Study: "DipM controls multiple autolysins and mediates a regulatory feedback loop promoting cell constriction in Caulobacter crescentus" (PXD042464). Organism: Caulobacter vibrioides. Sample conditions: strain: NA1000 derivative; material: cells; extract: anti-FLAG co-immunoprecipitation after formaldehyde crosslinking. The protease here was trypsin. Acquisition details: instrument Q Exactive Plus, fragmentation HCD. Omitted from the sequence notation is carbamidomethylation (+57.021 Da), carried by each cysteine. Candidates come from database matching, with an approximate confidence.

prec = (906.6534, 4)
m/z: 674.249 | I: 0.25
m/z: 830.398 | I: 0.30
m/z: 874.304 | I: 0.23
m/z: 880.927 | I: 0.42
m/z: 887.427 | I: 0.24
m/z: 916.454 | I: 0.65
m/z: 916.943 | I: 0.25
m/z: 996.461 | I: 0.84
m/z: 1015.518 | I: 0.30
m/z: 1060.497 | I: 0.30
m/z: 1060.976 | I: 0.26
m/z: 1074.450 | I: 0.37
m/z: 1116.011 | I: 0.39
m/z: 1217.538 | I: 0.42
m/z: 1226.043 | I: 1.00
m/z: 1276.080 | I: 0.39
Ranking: {"SLAECQAANEVSDEQCATSWATAQKDDAEKGPR": "probable, 90%"}
Elemental formula: C146H231N45O59S2 | Mass error: -1.5 ppm | Share of listed intensity explained: 79% | Taxon: Caulobacter vibrioides | Observed mass: 3622.584 Da | Residues whose order the peaks leave open: S1-E10, S12-E14, S19-Q24, D26-R33
Annotation: 887.427 (y8) | 1015.518 (y9) | 830.398 (y15²⁺) | 880.927 (y16²⁺) | 916.454 (y17²⁺) | 996.461 (y18²⁺) | 1060.497 (y19²⁺) | 1226.043 (y22²⁺) | 1074.450 (b10) | 1116.011 (y20-H2O²⁺) | 1217.538 (y22-NH3²⁺)